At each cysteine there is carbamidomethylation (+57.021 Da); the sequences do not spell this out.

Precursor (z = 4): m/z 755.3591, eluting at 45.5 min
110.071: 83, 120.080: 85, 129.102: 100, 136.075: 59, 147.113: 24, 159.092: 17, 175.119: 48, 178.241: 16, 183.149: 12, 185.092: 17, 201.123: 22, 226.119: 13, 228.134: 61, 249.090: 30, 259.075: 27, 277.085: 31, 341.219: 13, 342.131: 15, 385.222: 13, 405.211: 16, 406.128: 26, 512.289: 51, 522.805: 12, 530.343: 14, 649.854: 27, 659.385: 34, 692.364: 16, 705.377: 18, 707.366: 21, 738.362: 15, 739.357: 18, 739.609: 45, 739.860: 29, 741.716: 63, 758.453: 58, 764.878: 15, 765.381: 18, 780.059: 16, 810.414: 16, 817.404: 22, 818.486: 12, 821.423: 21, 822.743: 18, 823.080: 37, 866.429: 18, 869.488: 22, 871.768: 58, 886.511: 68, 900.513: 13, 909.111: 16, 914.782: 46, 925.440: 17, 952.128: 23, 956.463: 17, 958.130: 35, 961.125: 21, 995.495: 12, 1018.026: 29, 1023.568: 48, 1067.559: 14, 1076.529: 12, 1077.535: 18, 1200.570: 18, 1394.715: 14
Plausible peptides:
- M[Oxidation]EEFQDYRYVLDDFQHQVENKIR (prob. 0.99)
Molecular formula: C133H196N36O43S; Intensity explained: 65%; Bond coverage: 15 of 22; Neutral mass: 3017.407 Da; Order not fixed by the main ion series: M1-E2, Y7-V10, F14-Q15, N20-I22
Peak identities: H immonium (110.071), F immonium (120.080), Y immonium (136.075), y1 (175.119), int. QV (228.134), a2 (249.090), b2-H2O (259.075), b2 (277.085), b3-CH4SO (342.131), b3 (406.128), y8(2+) (512.289), y4 (530.343), y10(2+) (649.854), y5 (659.385), y11(2+) (707.366), parent-CH4SO(4+) (739.357), parent-CH4SO(4+) iso1 (739.609), parent-CH4SO(4+) iso2 (739.860), y17(3+) (741.716), y6 (758.453), y12(2+) (764.878), y12(2+) iso1 (765.381), y18(3+) (780.059), y13(2+) (821.423), y19(3+) (822.743), y19(3+) iso1 (823.080), y7-NH3 (869.488), y20(3+) (871.768), y7 (886.511), y21(3+) (914.782), y8 (1023.568)

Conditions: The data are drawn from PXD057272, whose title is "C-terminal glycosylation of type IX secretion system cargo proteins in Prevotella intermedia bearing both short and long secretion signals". The sample comes from Prevotella intermedia ATCC 25611 = DSM 20706. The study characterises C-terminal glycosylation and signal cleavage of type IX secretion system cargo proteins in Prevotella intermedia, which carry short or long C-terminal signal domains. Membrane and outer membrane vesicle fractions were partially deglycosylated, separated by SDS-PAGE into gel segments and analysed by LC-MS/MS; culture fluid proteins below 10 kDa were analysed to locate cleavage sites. Recorded for this sample: strain: ATCC 25611; medium: brain-heart infusion and tryptic soy broth with hemin, vitamin K and cysteine; time: 24 h growth. The digestion used trypsin. Spectra were acquired on Orbitrap Fusion Lumos.